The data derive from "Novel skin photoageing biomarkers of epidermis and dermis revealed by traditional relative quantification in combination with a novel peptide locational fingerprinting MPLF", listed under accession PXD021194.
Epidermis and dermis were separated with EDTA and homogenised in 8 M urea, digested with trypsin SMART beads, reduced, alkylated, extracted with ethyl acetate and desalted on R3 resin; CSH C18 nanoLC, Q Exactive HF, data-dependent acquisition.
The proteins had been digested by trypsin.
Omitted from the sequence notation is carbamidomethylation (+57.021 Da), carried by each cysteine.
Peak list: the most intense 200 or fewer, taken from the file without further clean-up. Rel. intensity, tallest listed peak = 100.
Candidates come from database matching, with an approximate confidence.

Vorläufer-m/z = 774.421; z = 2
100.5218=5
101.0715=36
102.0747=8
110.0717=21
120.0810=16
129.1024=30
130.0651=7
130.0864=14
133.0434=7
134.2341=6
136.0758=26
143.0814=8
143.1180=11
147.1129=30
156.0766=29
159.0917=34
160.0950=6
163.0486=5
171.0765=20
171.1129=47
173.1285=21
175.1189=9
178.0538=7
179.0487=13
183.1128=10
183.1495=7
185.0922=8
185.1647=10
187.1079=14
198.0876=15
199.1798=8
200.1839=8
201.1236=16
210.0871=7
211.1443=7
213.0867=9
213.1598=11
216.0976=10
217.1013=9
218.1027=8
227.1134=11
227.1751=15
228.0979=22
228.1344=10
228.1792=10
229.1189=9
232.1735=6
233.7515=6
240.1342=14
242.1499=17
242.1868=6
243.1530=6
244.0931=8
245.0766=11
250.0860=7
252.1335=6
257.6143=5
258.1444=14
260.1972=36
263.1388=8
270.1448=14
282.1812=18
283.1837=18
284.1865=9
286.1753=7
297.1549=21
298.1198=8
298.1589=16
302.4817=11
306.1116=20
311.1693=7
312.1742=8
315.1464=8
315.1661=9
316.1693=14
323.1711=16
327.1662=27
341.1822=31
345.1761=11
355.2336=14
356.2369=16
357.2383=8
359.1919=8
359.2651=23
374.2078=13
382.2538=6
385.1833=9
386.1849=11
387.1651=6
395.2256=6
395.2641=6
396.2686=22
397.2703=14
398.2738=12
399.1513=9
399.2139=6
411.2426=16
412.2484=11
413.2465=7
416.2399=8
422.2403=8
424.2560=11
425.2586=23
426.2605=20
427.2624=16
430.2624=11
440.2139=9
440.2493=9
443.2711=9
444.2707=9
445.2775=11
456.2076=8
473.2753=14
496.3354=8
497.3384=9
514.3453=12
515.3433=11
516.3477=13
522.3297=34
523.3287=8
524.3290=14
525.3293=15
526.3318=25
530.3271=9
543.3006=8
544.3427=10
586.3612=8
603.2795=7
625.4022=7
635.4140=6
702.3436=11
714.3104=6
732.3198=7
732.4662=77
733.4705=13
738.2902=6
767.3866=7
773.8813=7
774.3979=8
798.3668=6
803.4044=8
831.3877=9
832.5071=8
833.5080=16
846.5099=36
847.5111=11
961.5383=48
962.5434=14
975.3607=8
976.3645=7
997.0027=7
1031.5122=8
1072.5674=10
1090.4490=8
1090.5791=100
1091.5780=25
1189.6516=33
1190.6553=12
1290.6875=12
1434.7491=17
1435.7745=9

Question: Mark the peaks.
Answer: y1 at 147.1129; y2 at 260.1972; y3 at 359.2651; y4 at 522.3297; y5 at 635.4140; y6 at 732.4662; y7 at 846.5099; y8 at 961.5383; y9 at 1090.5791; y10 at 1189.6516; y11 at 1290.6875; y13 at 1434.7491; b2 at 171.1129; b3 at 258.1444; b4 at 359.1919; y1-H2O at 129.1024; y1-NH3 at 130.0864; y2-H2O at 242.1868; y9-H2O at 1072.5674; b3-H2O at 240.1342; b4-H2O at 341.1822; b5-H2O at 440.2493; b8-H2O at 798.3668; a2 at 143.1180; GSTV internal at 345.1761; PLY internal at 374.2078; DNPL internal at 440.2139; PLYV internal at 473.2753; PLYVL internal at 586.3612; Y immonium at 136.0758; y4 isotope at 523.3287; y6 isotope at 733.4705; y7 isotope at 847.5111; y8 isotope at 962.5434; y9 isotope at 1091.5780; y10 isotope at 1190.6553

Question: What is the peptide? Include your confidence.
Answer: IGSTVEDNPLYVLK
Reliability: 0.99
Alternatives: n/a

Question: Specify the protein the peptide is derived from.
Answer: Mast cell carboxypeptidase A (CPA3, P15088), residues 145 to 158.